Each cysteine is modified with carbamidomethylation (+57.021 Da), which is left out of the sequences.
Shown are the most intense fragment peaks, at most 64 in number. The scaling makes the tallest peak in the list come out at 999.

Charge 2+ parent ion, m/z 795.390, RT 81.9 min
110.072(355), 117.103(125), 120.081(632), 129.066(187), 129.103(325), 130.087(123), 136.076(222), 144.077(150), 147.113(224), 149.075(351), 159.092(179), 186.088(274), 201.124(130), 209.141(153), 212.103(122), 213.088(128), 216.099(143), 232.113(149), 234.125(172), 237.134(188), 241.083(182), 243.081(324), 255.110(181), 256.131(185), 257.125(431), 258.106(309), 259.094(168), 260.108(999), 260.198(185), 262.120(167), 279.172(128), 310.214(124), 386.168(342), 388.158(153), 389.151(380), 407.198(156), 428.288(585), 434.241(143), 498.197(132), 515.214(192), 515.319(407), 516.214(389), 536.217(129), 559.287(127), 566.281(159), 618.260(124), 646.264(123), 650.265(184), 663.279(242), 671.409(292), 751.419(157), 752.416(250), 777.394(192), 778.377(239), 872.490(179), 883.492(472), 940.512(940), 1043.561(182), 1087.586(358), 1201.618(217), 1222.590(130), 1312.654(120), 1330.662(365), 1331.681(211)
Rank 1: MQENFGPDGVSPALK, probability 0.99
Chemical formula: C69H108N18O23S; Matched intensity: 50%; Bonds covered: 10 of 14; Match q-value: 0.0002; Protein: Dystroglycan 1 (NEMVEDRAFT_v1g244701, A7SEJ5); Position in protein: 1605-1619; Species: Nematostella vectensis; Residues whose order the peaks leave open: M1-Q2, P7-D8, G9-V10, P12-A13
Identified fragments: y1 147.113; y2 260.198; y4 428.288; y5 515.319; y7 671.409; y9 883.492; y10 940.512; y11 1087.586; y12 1201.618; y13 1330.662; b2 260.108; b3 389.151; b5 650.265; y1-H2O 129.103; y1-NH3 130.087; y13-H2O 1312.654; b2-NH3 243.081; a2 232.113; int(PD) 213.088; int(NF-CO) 234.125; int(SPA) 256.131; int(NF) 262.120; immonium F 120.081

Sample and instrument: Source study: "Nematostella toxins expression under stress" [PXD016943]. Sample species: Nematostella vectensis. Enzyme used for proteolysis: trypsin. Instrument: Q Exactive, HCD.